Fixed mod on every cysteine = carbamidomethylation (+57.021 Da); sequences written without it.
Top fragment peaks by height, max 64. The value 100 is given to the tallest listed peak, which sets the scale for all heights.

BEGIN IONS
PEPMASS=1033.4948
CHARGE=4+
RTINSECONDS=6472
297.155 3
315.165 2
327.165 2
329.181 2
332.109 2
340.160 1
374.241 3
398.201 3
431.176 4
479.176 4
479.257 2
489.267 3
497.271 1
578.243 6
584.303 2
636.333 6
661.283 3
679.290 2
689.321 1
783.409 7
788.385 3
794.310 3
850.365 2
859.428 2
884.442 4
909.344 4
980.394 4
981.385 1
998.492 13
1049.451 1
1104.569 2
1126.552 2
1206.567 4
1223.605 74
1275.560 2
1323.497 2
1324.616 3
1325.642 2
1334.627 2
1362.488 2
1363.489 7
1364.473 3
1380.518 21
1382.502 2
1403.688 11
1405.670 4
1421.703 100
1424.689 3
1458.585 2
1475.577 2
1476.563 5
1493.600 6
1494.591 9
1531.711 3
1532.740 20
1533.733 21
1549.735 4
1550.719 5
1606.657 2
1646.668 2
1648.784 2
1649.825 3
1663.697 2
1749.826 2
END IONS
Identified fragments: y3 +NIK (374.241), y4 +D (489.267), y5 +F (636.333), y6 +F (783.409), y7 +T (884.442), y8 +N (998.492), y9 +Q (1126.552), y10 +P (1223.605), y12 +PT (1421.703), b4 (431.176), b5 +F (578.243), b6 +T (679.290), b7 +D (794.310), b8 +D (909.344), b9 +A (980.394), b12 +NND (1323.497), b13 +G (1380.518), b14 +L (1493.600), b16 +LG (1663.697), y10-NH3 (1206.567), y12-H2O (1403.688), y13-NH3 (1532.740), b6-H2O (661.283), b13-H2O (1362.488), b13-NH3 (1363.489), b14-H2O (1475.577), b14-NH3 (1476.563), b16-NH3 (1646.668), internal SIN-H2O (297.155), internal SIN (315.165), internal QPT (327.165), internal INT (329.181), internal SDE (332.109), internal PQN (340.160), internal SDEF (479.176), b14 M+1 (1494.591), y13-NH3 M+1 (1533.733)
Call: VSDEFTDDANNDGLLGLGFSSINTVQPTPQNTFFDNIK [99%]
Elemental formula: C181H272N46O65 | Monoisotopic mass: 4129.9393 Da | Mass error: +2.6 ppm | Intensity explained: 85% | Backbone bonds with an ion: 19 of 37 | Organism: Sordaria macrospora | Neutral mass: 4129.950 Da | Stretches of unproven order: V1-E4, N10-D12, L15-G16, L17-Q26, P27-T28, N36-K38

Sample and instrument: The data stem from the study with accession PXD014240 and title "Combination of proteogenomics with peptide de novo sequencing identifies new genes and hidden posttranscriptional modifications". Source organism: Sordaria macrospora. The sample: strain: R19027 (wild type); genotype: wild type; genome: PRJNA391581; material: mycelium; time: 7 days; medium: BMM liquid medium; method: trypsin digestion, pH 8. Protease for the digest: trypsin.